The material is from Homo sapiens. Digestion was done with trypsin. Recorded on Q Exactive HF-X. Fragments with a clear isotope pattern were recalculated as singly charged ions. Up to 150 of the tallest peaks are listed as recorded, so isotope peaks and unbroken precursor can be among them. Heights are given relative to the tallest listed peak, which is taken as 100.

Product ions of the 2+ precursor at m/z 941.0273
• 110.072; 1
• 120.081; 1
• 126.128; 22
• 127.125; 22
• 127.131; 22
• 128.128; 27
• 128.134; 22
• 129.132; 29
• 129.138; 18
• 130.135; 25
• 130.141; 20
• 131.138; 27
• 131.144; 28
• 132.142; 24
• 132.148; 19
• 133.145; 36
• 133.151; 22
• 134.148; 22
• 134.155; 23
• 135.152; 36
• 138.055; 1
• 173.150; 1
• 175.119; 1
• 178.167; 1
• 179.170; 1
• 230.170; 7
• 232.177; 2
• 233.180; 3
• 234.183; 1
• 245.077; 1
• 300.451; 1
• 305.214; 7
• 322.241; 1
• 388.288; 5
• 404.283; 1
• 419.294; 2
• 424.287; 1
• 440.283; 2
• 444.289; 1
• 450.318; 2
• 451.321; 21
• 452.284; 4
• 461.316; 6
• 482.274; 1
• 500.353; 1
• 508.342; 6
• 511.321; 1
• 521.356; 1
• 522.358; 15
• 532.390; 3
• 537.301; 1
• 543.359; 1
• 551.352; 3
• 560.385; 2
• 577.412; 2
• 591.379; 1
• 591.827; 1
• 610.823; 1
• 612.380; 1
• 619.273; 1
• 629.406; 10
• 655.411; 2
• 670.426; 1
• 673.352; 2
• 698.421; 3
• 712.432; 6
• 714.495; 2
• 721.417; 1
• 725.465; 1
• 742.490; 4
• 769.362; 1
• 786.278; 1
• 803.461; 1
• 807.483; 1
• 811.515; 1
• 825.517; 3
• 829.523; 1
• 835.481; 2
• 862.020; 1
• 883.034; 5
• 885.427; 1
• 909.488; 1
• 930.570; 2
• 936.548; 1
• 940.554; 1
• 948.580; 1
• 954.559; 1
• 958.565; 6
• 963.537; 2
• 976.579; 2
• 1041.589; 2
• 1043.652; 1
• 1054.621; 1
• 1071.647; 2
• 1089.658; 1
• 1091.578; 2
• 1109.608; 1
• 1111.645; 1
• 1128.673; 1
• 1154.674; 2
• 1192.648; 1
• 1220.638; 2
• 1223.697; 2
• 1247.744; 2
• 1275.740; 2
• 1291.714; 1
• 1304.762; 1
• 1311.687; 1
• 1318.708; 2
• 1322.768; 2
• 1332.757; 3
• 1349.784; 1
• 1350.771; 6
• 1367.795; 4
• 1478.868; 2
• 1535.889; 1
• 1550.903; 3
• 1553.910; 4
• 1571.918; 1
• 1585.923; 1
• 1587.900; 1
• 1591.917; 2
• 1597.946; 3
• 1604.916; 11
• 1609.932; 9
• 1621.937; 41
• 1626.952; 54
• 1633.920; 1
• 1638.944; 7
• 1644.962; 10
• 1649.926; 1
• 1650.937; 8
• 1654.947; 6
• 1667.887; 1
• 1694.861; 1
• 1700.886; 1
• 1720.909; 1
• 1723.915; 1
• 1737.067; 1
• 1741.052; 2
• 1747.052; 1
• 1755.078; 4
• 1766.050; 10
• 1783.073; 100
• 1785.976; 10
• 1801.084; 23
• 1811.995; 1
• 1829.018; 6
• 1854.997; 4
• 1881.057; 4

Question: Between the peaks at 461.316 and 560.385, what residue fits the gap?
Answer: Taking the difference yields 99.069, in agreement with valine (V), residue mass 99.068.

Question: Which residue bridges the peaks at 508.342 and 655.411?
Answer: Gap: 147.069 | Match: phenylalanine (F) | Residue mass: 147.068

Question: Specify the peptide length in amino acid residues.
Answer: Length: 11 residues.

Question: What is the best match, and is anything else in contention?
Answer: [TMTpro]-RVS[Phospho]LSEIGFGK[TMTpro]
Assignment confidence: 99%

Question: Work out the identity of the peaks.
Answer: {"120.081": "immonium F", "126.128": "reporter", "127.125": "reporter", "127.131": "reporter", "128.128": "reporter", "128.134": "reporter", "129.132": "reporter", "129.138": "reporter", "130.135": "reporter", "130.141": "reporter", "131.138": "reporter", "131.144": "reporter", "132.142": "reporter", "132.148": "reporter", "133.145": "reporter", "133.151": "reporter", "134.148": "reporter", "134.155": "reporter", "135.152": "reporter", "305.214": "tag ion", "451.321": "y_1", "461.316": "b_1", "508.342": "y_2", "532.390": "a_2", "543.359": "b_2-NH3", "560.385": "b_2", "629.406": "b_3-H3PO4", "655.411": "y_3", "712.432": "y_4", "742.490": "b_4-H3PO4", "825.517": "y_5", "829.523": "b_5-H3PO4", "909.488": "b_5-H2O", "936.548": "y_6-H2O", "954.559": "y_6", "958.565": "b_6-H3PO4", "1041.589": "y_7", "1071.647": "b_7-H3PO4", "1128.673": "b_8-H3PO4", "1154.674": "y_8", "1223.697": "y_9-H3PO4", "1275.740": "b_9-H3PO4", "1322.768": "y_10-H3PO4", "1332.757": "b_10-H3PO4", "1881.057": "precursor"}